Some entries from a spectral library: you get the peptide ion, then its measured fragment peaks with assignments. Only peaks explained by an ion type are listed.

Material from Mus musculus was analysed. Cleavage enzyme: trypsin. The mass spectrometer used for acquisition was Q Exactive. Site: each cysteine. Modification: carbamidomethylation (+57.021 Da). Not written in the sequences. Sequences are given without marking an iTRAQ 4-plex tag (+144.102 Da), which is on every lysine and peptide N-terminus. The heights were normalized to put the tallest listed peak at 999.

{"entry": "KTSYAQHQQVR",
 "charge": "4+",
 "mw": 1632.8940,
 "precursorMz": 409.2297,
 "peaks": {"101.0710": [179, "imm(Q)"], "110.0710": [999, "imm(H)"], "136.0760": [285, "imm(Y)"], "145.1080": [355, "whole tag"], "158.0920": [177, "y1-NH3"], "175.1190": [535, "y1"], "209.1570": [105, "b1^2"], "257.1610": [77, "y2-NH3"], "259.6800": [246, "b2^2"], "266.1250": [62, "internal-QH"], "274.1880": [107, "y2"], "294.1910": [86, "b3-H2O^2"], "303.1960": [190, "b3^2"], "375.7230": [127, "b4-H2O^2"], "384.2360": [89, "y3-H2O"], "384.7280": [208, "b4^2"], "385.2190": [77, "y3-NH3"], "402.2490": [298, "y3"], "420.2460": [119, "b5^2"], "484.2750": [64, "b6^2"], "512.2930": [67, "y4-H2O"], "513.2770": [189, "y4-NH3"], "530.3040": [351, "y4"], "667.3620": [127, "y5"], "740.4560": [103, "a4"], "768.4480": [103, "b4"], "839.4860": [84, "b5"]}}
Reliability: 0.99

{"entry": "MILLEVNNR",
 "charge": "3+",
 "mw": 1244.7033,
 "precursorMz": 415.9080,
 "peaks": {"102.0550": [122, "imm(E)"], "112.0870": [72, "imm(R-NH3)"], "145.1080": [310, "whole tag"], "158.0920": [202, "y1-NH3"], "175.1190": [999, "y1"], "272.1360": [57, "y2-NH3"], "276.1500": [165, "b1"], "386.1790": [61, "y3-NH3"], "389.2360": [250, "b2"], "403.2040": [158, "y3"], "474.3240": [64, "a3"], "502.2730": [160, "y4"], "502.3180": [196, "b3"], "613.3030": [61, "y5-H2O"], "631.3150": [106, "y5"]}}
Reliability: 0.99

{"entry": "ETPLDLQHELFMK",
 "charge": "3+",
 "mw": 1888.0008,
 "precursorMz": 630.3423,
 "peaks": {"101.0710": [72, "imm(Q)"], "110.0710": [590, "imm(H)"], "120.0810": [87, "imm(F)"], "145.1080": [463, "whole tag"], "246.1570": [79, "a1"], "274.1520": [155, "b1"], "291.2150": [999, "y1"], "326.1710": [147, "internal-PLD"], "375.2000": [275, "b2"], "422.2550": [475, "y2"], "474.7580": [135, "y6^2"], "539.7860": [98, "b8^2"], "567.3150": [70, "internal-PLDLQ"], "569.3250": [450, "y3"], "585.3370": [127, "b4"], "604.3090": [119, "b9^2"], "682.4080": [484, "y4"], "700.3640": [862, "b5"], "811.4510": [328, "y5"], "813.4490": [258, "b6"], "941.5070": [279, "b7"], "948.5100": [191, "y6"]}}
Reliability: 0.99

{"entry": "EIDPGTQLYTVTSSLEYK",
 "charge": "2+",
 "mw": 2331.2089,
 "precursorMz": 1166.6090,
 "peaks": {"136.0750": [116, "imm(Y)"], "145.1080": [399, "whole tag"], "246.1560": [145, "a1"], "256.1280": [58, "internal-PGT"], "274.1510": [416, "b1"], "291.2140": [669, "y1"], "384.1870": [82, "internal-PGTQ"], "387.2350": [212, "b2"], "454.2790": [459, "y2"], "502.2630": [999, "b3"], "565.3070": [55, "y3-H2O"], "583.3180": [161, "y3"], "696.3980": [78, "y4"], "783.4310": [87, "y5"], "870.4650": [90, "y6"], "885.4430": [64, "b7"], "971.5130": [178, "y7"], "1171.6370": [94, "y9"], "1334.6890": [83, "y10"]}}
Reliability: 0.99